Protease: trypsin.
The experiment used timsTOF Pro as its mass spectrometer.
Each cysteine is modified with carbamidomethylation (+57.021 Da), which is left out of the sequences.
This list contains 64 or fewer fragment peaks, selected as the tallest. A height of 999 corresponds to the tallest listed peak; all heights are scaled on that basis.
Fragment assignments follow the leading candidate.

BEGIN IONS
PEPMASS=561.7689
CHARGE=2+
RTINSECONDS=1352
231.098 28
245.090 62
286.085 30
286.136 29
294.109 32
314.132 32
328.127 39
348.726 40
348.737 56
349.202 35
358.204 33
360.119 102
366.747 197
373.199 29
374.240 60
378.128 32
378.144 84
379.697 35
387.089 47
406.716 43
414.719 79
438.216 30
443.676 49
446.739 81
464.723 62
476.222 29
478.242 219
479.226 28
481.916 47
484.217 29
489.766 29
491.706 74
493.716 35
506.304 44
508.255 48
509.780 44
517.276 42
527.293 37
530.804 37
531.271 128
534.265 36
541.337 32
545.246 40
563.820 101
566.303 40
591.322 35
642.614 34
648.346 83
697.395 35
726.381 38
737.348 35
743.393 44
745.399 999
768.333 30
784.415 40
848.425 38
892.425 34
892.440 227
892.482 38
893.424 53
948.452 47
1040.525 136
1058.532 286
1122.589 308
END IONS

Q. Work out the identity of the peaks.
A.
b2	231.098
b3-CH4SO	314.132
b3-H2O	360.119
y7 2+	373.199
b3	378.128
y8-NH3 2+	438.216
y4	478.242
y5	591.322
y6	648.346
y7	745.399
y8	892.440

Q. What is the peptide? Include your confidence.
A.
  TEM(+15.99)PGLMATR (confidence 0.99)

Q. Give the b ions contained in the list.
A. b2 and b3.

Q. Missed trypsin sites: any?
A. Zero missed sites.